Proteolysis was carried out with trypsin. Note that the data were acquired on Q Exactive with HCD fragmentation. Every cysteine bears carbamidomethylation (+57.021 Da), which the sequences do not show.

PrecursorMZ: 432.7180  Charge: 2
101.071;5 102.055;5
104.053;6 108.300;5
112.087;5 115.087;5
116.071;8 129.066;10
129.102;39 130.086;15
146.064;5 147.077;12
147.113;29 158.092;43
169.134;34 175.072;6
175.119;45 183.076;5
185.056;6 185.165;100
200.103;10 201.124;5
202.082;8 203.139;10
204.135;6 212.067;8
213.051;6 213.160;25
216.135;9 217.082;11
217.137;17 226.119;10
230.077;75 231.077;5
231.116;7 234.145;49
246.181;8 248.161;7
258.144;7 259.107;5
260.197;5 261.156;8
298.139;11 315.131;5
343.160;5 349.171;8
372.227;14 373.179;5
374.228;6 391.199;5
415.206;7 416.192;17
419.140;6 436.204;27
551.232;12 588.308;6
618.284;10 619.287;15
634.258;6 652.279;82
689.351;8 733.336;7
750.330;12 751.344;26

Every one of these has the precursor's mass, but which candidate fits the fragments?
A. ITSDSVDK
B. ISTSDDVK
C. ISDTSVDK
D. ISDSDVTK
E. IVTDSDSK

Candidate E.

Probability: 0.99
Assigned peaks: y1-18 = 129.102, y1-17 = 130.086, y1 = 147.113, a2 = 185.165, b2 = 213.160, y2-18 = 216.135, y2 = 234.145, y3 = 349.171, internal TDSD = 419.140, y4 = 436.204, y5 = 551.232, y6 = 652.279, y7-18 = 733.336, y7 = 751.344